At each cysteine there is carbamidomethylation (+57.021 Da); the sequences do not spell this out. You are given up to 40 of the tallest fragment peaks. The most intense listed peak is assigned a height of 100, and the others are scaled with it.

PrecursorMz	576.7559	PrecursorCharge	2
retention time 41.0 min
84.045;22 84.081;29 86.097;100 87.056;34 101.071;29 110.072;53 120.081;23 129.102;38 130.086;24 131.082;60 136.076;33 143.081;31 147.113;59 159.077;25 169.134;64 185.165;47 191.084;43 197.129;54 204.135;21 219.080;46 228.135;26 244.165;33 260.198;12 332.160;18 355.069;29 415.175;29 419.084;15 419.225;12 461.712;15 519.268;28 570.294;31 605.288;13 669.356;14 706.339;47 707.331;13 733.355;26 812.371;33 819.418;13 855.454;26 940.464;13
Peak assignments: {"147.11": "y1", "260.20": "y2", "570.29": "y4", "733.36": "y5", "159.08": "b2", "129.10": "y1-H2O", "130.09": "y1-NH3", "669.36": "y5-CH4SO", "131.08": "a2", "84.08": "immonium K-NH3", "86.10": "immonium L/I", "87.06": "immonium N", "136.08": "immonium Y"}
Potential peptides: {"SANM(+15.99)YYM(+15.99)IK": "99%"}
Mods: oxidation on M4 and oxidation on M7 | Error: -1.6 ppm | Matched intensity: 38% | Cleavages seen: 5 of 8 | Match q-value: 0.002 | Neutral mass: 1151.497 Da | Order not fixed by the main ion series: S1-A2, N3-M4, Y6-M7

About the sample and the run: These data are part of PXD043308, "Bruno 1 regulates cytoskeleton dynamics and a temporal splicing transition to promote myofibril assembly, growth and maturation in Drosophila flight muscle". The sample was prepared from Drosophila melanogaster. Conditions of this sample: material: flight muscle. Protease: trypsin. The measurements used Q Exactive HF as the mass spectrometer and HCD for fragmentation.